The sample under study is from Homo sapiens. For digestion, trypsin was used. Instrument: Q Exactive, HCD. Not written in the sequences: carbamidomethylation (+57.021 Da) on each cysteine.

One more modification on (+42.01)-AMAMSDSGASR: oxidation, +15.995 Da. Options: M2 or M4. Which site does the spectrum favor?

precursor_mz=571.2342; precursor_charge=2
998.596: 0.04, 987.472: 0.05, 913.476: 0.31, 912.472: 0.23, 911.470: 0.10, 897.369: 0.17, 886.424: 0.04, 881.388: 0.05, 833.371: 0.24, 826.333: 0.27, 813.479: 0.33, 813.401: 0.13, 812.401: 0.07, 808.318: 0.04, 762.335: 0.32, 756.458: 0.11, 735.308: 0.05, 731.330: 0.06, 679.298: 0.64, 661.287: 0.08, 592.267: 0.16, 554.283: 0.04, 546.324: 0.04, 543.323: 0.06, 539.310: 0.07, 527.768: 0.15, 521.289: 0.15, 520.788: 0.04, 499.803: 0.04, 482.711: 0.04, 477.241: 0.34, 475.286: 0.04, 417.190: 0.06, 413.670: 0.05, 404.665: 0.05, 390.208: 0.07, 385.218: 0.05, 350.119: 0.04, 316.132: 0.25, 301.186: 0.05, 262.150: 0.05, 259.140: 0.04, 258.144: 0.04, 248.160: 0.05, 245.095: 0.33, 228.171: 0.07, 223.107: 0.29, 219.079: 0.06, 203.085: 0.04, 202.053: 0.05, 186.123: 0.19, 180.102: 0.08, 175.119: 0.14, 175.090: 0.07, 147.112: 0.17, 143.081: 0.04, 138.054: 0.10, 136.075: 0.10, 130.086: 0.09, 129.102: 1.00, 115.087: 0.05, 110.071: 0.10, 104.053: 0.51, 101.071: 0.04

The site of modification is M4; the peptide is (+42.01)-AMAM(+15.99)SDSGASR. Looking at b2 at 245.095, b3 at 316.132 and y8 at 826.333, the match is with M4, not with M2.

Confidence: very high, 99%
Interpreted peaks: y1 (175.12), y2 (262.15), y4 (390.21), y5 (477.24), y6 (592.27), y7 (679.30), y8 (826.33), y8^2 (413.67), y9 (897.37), b2 (245.10), b3 (316.13), y7-H2O (661.29), y8-CH4SO (762.34), y8-H2O (808.32), y8-H2O^2 (404.67), y9-CH4SO (833.37), int. MAM(+15.99) (350.12), imm M (104.05)